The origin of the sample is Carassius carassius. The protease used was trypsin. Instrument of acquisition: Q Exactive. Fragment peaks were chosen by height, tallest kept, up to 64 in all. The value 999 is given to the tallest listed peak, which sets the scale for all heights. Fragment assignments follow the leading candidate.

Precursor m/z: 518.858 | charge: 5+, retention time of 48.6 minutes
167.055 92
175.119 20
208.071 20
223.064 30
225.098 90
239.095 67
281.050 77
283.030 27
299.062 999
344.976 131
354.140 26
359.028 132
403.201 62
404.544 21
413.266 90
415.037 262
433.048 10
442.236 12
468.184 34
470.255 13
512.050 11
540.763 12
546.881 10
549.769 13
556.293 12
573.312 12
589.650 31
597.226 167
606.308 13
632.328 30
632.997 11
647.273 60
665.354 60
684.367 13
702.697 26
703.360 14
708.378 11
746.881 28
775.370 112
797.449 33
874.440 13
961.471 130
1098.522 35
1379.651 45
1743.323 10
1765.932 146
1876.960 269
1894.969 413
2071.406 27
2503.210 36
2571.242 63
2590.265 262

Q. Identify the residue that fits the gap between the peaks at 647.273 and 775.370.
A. The interval measures 128.097 and matches lysine (K), residue mass 128.095.

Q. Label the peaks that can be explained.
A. {"y1": 175.119, "b2": 225.098, "b3": 354.140, "y3": 403.201, "y10+++": 404.544, "b4": 468.184, "y9-H2O++": 540.763, "y9++": 549.769, "y14+++": 556.293, "b5": 597.226, "y10++": 606.308, "y16+++": 632.328, "y5": 647.273, "y17+++": 665.354, "b13++": 746.881, "y6": 775.370, "y7": 874.440, "y8": 961.471, "y9": 1098.522, "b12": 1379.651, "y15": 1765.932, "y16-H2O": 1876.960, "y16": 1894.969, "y21": 2503.210, "parent": 2590.265}

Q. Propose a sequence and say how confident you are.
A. SHENEVEVLRGELHSVKEDNNR
Confidence in the match: 99%

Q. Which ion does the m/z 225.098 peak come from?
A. m/z 225.098 is identified as b2, representing the first 2 residues (SH), charge 1+.

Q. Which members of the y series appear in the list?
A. y1, y3, y5, y6, y7, y8, y9, y10, y14, y15, y16, y17 and y21.